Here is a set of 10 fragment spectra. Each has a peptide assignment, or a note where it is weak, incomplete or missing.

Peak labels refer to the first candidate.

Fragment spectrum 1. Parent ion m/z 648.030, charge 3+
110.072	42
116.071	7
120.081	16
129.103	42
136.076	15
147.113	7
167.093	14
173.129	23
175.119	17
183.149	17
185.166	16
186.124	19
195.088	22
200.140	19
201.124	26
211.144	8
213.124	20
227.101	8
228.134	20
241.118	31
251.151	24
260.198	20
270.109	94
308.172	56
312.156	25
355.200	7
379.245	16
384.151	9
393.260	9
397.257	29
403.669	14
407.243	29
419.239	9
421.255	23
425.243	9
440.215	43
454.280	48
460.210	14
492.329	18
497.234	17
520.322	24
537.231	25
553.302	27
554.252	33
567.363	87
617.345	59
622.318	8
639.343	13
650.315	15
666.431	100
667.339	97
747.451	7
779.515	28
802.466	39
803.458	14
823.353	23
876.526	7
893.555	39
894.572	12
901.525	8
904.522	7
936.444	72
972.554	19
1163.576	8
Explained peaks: 110.072: immonium H, 129.103: y1-H2O+, 147.113: y1+, 183.149: a2+, 211.144: b2+, 260.198: y2+, 270.109: int. PGD, 308.172: int. LGH, 312.156: int. PE[+14.0157]A, 379.245: y3-H2O+, 384.151: int. NPGD, 397.257: y3+, 407.243: int. VLGH, 421.255: int. LGHL, 425.243: b4+, 440.215: int. PE[+14.0157]AQ, 454.280: y4+, 497.234: int. PGDIN, 553.302: b5+, 567.363: y5+, 639.343: a6+, 650.315: b6-NH3+, 666.431: y6+, 667.339: b6+, 779.515: y7+, 876.526: y8-NH3+, 893.555: y8+, 936.444: b9+, 1163.576: b11+
Best candidate: IPE[+14.0157]AQNPGDINIVLGHLK
Certainty: strong, 85%
Lower-ranked matches: none in contention

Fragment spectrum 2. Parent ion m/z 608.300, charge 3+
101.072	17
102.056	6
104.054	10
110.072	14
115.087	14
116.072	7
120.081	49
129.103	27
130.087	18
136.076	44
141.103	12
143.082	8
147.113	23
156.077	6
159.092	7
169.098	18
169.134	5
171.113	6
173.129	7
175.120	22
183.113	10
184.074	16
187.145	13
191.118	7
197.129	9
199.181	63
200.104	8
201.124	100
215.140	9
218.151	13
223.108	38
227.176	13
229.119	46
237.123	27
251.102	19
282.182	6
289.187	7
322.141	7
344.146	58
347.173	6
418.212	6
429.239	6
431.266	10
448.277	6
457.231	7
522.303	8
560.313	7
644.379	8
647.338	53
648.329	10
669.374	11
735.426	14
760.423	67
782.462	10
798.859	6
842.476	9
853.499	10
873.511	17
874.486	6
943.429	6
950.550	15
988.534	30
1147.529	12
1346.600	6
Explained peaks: 101.072: immonium Q, 104.054: immonium M, 120.081: immonium F, 129.103: y1-H2O+, 130.087: y1-NH3+, 136.076: immonium Y, 147.113: y1+, 199.181: a2+, 201.124: y2-NH3+, 218.151: y2+, 227.176: b2+, 289.187: y3+, 322.141: int. SYA, 798.859: y14++, 943.429: y8+, 1147.529: y10+, 1346.600: y12+
Best candidate: IISYAQGFMLMQEAAK with a sodium ion in place of a proton (+21.982 Da); the site is not settled
Certainty: weak, 40%
Lower-ranked matches: none in contention

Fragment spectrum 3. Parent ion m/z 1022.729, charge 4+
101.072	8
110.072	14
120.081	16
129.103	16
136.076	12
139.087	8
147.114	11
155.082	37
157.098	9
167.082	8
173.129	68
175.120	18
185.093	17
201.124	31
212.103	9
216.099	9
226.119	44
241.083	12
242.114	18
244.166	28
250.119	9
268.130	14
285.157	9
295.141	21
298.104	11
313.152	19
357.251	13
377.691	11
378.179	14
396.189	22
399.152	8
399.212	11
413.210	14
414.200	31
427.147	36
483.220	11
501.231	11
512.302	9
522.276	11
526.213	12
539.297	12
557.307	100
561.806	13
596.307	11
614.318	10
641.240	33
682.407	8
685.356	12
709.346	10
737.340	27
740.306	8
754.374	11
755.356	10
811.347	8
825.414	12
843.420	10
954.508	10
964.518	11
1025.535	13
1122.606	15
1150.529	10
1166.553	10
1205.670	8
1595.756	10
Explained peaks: 101.072: immonium Q, 110.072: immonium H, 173.129: a2+, 175.120: y1+, 201.124: b2+, 216.099: int. GAS, 226.119: int. PGA, 242.114: int. SPG, 313.152: int. SPGA, 414.200: int. PSTQ, 501.231: int. PSTQS, 539.297: y5-H2O+, 557.307: y5+, 596.307: b6-H2O+, 614.318: b6+, 954.508: b10-H2O+, 1025.535: b11-H2O+, 1166.553: y22-H3PO4++, 1595.756: y15-H3PO4+
Best candidate: SLPSTQSLASALSPGASTPGSWTAHPWSPESANTS[+79.9663]PPSTR with an M+2 precursor
Certainty: very weak, 35%
Lower-ranked matches: SLPSTQSLASALSPGASTPGSWTAHPWS[+79.9663]PESANTSPPSTR with an M+2 precursor, very weak, 10%; SLPSTQSLASALSPGASTPGSWTAHPWSPES[+79.9663]ANTSPPSTR with an M+2 precursor, very weak, 5%

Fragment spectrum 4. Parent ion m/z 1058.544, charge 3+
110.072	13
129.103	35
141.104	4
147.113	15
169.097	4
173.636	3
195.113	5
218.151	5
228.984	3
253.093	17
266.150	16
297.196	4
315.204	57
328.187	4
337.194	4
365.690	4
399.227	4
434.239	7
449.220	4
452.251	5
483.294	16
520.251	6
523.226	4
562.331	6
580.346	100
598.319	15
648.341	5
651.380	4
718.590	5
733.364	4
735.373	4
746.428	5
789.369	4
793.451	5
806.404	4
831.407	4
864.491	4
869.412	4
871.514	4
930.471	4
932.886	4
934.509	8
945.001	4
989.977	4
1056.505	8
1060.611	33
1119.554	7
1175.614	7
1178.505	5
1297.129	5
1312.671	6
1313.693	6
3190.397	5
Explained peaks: 110.072: immonium H, 129.103: y1-H2O+, 147.113: y1+, 169.097: int. AP, 195.113: int. PP, 218.151: y2+, 253.093: int. DH, 266.150: int. APP, 315.204: y3+, 434.239: int. PPAPA, 483.294: b5+, 520.251: int. PVDHA, 580.346: y6+, 598.319: b6+, 648.341: y14-NH3++, 651.380: y7+, 735.373: b7+, 793.451: y9+, 806.404: b8+, 864.491: y10+, 930.471: b19++, 934.509: b9+, 989.977: b20-H2O++, 1056.505: b21++, 1060.611: y12+, 1119.554: y24++
Best candidate: ASKPVDHAKPTEAAADAAQHDPVAAAAPPAPAK with an M+2 precursor
Certainty: strong, 90%
Lower-ranked matches: none in contention

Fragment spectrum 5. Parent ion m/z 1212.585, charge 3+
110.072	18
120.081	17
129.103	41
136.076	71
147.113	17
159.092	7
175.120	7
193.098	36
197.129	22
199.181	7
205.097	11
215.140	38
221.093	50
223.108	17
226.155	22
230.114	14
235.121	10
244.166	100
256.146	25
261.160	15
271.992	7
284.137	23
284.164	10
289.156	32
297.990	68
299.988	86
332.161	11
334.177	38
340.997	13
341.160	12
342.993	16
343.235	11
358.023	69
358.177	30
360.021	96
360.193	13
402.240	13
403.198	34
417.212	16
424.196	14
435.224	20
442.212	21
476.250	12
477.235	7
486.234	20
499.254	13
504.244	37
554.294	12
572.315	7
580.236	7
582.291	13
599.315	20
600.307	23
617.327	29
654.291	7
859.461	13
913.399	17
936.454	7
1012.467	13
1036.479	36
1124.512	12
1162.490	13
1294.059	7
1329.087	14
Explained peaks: 110.072: immonium H, 120.081: immonium F, 129.103: y1-H2O+, 136.076: immonium Y, 147.113: y1+, 159.092: immonium W, 193.098: a2+, 221.093: b2+, 226.155: y2-H2O+, 244.166: y2+, 334.177: b3+, 341.160: int. PWG, 343.235: y3+, 417.212: b4-H2O+, 435.224: b4+, 442.212: int. PWGT, 504.244: b5-H2O+, 580.236: int. PHTED, 617.327: b6-H2O+, 654.291: int. PWGTPD
Best candidate: GYLTSLPWGTPDAVYHGPTSFMPHTEDVYAVPK with an M+2 precursor
Certainty: weak, 60%
Lower-ranked matches: none in contention

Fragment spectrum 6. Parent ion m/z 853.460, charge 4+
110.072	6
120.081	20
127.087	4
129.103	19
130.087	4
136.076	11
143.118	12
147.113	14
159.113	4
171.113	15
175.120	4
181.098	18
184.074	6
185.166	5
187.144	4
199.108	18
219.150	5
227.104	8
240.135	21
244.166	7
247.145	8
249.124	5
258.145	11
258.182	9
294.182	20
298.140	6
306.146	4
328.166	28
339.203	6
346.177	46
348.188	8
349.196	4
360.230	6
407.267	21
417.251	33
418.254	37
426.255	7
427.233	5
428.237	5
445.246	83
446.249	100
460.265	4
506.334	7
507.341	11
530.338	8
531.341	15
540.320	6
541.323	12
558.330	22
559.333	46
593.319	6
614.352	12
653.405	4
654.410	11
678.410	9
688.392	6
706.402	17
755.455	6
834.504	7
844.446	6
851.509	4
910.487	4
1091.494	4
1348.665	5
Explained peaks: -
Best candidate: not identified

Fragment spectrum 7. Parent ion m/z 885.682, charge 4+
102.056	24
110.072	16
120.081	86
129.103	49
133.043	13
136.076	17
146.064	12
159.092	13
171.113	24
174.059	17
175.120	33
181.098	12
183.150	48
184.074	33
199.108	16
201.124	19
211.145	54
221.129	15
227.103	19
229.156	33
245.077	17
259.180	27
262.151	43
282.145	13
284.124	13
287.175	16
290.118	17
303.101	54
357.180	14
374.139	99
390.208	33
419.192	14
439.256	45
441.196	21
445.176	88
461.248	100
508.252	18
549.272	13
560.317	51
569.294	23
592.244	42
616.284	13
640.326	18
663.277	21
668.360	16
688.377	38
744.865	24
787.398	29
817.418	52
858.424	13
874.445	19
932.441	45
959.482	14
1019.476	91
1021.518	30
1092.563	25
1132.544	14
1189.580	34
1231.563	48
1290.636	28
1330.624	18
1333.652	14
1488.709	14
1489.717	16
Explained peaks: -
Best candidate: no reliable match

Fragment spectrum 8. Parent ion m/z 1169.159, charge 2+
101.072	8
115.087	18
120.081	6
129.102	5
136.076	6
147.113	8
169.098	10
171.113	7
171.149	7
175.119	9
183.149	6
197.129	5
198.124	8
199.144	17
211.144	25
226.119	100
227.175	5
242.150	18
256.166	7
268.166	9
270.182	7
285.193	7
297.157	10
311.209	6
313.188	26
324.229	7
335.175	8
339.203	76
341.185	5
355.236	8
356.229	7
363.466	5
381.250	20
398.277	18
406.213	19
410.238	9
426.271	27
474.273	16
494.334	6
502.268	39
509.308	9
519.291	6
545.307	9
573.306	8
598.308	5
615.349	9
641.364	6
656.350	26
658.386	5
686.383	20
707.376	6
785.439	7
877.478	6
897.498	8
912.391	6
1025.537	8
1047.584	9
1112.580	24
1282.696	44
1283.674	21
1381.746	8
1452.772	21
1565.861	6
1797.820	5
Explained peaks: 101.072: immonium Q, 129.102: y1-H2O+, 136.076: immonium Y, 147.113: y1+, 171.149: a2+, 199.144: b2+, 242.150: int. GAI, 268.166: int. VAP, 270.182: b3+, 297.157: int. APQ, 313.188: int. AIQ, 335.175: y3+, 339.203: int. PQL, 406.213: y4+, 410.238: int. APQL, 502.268: y5-NH3+, 519.291: y5+, 615.349: int. PQLYL, 656.350: y6+, 686.383: int. PQLYLA, 897.498: y8+, 1025.537: y10+, 1112.580: y11+, 1282.696: y13+, 1381.746: y14+, 1452.772: y15+, 1565.861: y16+
Best candidate: VVAPQLYLAVGISGAIQHLAGMK with an M+1 precursor
Certainty: strong, 95%
Lower-ranked matches: VVAPQ[+0.9840]LYLAVGISGAIQHLAGMK, very weak, 5%

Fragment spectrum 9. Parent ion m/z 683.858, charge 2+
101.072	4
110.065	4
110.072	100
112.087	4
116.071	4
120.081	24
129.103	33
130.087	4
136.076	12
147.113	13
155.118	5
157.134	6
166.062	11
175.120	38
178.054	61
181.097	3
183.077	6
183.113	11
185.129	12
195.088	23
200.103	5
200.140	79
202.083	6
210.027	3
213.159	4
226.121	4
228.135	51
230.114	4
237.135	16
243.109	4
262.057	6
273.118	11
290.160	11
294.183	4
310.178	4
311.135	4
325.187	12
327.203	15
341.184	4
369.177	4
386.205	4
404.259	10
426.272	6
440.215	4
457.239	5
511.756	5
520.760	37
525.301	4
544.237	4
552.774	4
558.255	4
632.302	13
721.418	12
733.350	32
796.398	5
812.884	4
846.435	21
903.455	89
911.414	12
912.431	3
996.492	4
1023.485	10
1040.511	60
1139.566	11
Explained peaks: 110.072: immonium H, 112.087: immonium R-NH3, 175.120: y1+, 195.088: int. HG, 200.140: a2+, 213.159: int. LV, 228.135: b2+, 237.135: int. VH, 310.178: b3-NH3+, 327.203: b3+, 511.756: y9-H2O++, 520.760: y9++, 544.237: y4-NH3+, 632.302: y5+, 733.350: y6+, 846.435: y7+, 903.455: y8+, 1023.485: y9-NH3+, 1040.511: y9+
Best candidate: NLVHGLTANEE[+14.0157]R
Certainty: weak, 45%
Lower-ranked matches: NLVHGLTANE[+14.0157]ER, weak, 45%

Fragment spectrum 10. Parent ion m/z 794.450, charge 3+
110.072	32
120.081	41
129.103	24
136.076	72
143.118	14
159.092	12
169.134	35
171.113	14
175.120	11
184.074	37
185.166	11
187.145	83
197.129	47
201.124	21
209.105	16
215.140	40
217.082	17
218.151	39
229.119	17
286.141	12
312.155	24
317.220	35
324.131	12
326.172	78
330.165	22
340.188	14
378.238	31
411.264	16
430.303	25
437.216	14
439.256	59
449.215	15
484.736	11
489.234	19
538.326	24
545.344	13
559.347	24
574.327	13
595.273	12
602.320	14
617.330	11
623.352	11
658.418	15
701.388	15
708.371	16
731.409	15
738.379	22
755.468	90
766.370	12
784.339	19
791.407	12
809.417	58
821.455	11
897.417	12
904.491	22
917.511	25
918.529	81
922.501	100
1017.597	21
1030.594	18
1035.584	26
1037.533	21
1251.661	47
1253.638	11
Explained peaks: -
Best candidate: no confident match

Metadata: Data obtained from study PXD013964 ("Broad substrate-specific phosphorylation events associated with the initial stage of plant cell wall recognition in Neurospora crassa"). Organism of origin: Neurospora crassa. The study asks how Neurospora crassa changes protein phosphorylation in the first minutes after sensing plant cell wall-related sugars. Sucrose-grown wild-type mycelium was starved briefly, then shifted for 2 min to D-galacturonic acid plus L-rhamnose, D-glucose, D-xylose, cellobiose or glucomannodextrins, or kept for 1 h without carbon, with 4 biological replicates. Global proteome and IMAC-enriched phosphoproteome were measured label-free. The digest was prepared with trypsin. For these measurements the instrument was Q Exactive.